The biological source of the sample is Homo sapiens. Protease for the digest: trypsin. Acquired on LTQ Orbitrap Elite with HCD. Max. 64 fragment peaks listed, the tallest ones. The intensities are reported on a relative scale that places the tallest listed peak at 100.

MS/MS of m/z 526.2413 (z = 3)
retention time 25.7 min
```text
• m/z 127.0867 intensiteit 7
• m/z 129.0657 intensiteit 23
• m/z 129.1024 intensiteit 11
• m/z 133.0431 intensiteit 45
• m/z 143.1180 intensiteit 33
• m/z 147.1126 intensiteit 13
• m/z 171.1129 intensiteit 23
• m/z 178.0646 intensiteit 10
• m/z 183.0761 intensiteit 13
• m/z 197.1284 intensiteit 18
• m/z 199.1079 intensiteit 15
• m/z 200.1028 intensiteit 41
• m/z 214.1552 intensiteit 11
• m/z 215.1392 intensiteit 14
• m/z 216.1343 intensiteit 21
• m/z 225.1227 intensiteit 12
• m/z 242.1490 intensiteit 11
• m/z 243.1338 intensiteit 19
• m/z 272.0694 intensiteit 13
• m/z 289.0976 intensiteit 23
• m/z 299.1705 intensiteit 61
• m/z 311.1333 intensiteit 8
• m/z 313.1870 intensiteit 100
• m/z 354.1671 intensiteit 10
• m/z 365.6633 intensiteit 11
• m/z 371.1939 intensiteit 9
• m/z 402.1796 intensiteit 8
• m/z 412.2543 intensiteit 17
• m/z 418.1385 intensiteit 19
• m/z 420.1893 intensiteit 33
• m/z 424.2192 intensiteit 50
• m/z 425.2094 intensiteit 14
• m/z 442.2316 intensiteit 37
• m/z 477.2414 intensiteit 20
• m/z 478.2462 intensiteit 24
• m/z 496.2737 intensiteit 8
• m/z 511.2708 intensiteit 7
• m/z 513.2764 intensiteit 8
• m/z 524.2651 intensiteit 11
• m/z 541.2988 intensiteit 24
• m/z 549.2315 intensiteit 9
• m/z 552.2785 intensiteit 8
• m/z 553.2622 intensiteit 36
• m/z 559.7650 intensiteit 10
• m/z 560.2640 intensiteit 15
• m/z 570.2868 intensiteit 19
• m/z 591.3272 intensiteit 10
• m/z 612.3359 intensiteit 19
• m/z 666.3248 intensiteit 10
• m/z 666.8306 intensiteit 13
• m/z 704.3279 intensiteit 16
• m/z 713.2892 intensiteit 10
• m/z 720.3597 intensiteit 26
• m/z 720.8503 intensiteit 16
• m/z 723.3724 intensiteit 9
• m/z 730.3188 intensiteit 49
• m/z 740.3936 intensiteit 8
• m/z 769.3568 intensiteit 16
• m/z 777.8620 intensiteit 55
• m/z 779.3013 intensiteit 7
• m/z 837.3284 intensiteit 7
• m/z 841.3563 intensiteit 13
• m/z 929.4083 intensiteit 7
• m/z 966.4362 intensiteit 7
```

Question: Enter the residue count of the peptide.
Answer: A total of 13 residues.

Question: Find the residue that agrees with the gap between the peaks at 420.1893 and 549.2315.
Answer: Gap of 129.0422 observed, consistent with residue mass 129.0426 for glutamate (E).

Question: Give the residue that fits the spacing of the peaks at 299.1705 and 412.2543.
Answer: Gap of 113.0838 observed, consistent with residue mass 113.0841 for leucine or isoleucine (L/I).

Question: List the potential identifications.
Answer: VAQLEAQC(cam)QEP(ox)C(cam)K - 90%

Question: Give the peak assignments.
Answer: {"129.1024": "y1-H2O", "133.0431": "immonium C(cam)", "143.1180": "a2", "147.1126": "y1", "171.1129": "b2", "299.1705": "b3", "313.1870": "internal-AQL", "371.1939": "internal-QLE", "402.1796": "y3-H2O", "412.2543": "b4", "418.1385": "internal-C(cam)QE", "420.1893": "y3", "442.2316": "internal-AQLE", "524.2651": "b5-NH3", "541.2988": "b5", "549.2315": "y4", "612.3359": "b6", "723.3724": "b7-NH3", "730.3188": "y12-H2O++", "740.3936": "b7", "837.3284": "y6"}

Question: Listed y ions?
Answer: y1, y3, y4 and y6.